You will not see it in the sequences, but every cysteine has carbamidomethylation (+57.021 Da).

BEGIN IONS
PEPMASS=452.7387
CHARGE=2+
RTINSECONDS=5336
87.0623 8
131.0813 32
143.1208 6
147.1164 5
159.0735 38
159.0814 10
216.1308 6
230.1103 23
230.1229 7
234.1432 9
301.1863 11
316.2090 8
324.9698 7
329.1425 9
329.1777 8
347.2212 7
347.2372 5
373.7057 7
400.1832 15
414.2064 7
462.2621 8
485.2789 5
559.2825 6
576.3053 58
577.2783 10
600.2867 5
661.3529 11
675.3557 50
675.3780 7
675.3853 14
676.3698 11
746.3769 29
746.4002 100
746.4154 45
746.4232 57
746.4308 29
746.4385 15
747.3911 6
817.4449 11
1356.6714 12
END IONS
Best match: SAAVNDLSK - 0.99
PTMs: none | Formula: C37H65N11O15 | Intensity explained: 49% | Organism: Helicobacter pylori | Neutral mass: 903.463 Da | Order not shown by the fragments: D6-L7, S8-K9
Marked peaks: a2 131.0813, b2 159.0735, y2-H2O 216.1308, b3 230.1103, y2 234.1432, a4 301.1863, int(VND) 329.1425, b4 329.1777, y7++ 373.7057, int(AVND) 400.1832, y4 462.2621, y5-NH3 559.2825, y5 576.3053, y6 675.3780, y7 746.4002, y8 817.4449

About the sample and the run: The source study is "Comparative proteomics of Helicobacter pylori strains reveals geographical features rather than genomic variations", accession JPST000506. Sample details: organism: Helicobacter pylori. Enzyme: trypsin.